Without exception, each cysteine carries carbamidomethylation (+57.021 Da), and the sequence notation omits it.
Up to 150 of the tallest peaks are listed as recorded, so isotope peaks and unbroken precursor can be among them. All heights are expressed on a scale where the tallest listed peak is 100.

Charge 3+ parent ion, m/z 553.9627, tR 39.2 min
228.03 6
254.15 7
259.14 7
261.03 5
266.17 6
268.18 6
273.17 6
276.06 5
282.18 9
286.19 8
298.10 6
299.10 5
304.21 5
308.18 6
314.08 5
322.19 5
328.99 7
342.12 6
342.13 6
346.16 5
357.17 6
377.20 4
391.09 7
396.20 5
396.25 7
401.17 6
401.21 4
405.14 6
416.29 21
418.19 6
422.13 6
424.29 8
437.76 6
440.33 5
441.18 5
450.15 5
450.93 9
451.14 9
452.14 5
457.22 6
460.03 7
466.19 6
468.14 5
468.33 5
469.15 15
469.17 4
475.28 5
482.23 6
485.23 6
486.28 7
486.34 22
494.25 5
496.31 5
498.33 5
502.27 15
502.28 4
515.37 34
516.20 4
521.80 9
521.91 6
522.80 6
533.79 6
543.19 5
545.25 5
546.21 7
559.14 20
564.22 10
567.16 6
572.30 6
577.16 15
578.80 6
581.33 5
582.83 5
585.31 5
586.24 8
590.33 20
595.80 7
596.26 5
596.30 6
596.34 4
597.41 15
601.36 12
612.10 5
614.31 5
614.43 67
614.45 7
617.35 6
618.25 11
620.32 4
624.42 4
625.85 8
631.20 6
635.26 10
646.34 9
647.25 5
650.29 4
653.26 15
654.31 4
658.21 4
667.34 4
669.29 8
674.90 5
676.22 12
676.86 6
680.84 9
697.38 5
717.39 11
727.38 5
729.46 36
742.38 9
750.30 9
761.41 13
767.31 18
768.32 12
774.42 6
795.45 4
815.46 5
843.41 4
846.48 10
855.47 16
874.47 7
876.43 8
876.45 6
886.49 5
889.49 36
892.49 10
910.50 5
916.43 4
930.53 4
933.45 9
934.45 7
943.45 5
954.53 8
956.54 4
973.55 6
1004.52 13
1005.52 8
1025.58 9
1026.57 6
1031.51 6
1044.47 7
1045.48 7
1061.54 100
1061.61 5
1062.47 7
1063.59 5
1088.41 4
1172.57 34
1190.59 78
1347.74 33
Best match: VVTAVEGDCDVVLRK, 0.99
Mods: only the fixed ones; Precursor error: +0.1 ppm; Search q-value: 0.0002; Observed mass: 1658.866 Da; Residues whose order the peaks leave open: V1-T3, A4-V5, L13-K15
Fragment matches:
  416.29 y3
  515.37 y4
  614.43 y5
  729.46 y6
  889.49 y7
  1004.52 y8
  1061.54 y9
  1190.59 y10
  595.80 y10 2+
  680.84 y12 2+
  286.19 y2-NH3
  498.33 y4-NH3
  597.41 y5-NH3
  494.25 y8-NH3 2+
  1172.57 y10-H2O
  282.18 b3-H2O
  581.33 b6-H2O
  391.09 int(DCD)
  401.17 int(VEGD)
  468.33 int(VVLR)
  596.30 y10 2+ M+1
  1005.52 y8 M+1

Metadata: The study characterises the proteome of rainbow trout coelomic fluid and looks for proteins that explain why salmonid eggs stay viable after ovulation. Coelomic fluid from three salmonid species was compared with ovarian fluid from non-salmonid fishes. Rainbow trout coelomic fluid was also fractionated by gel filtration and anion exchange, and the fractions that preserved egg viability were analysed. The protease here was trypsin. Which instrument? timsTOF Pro.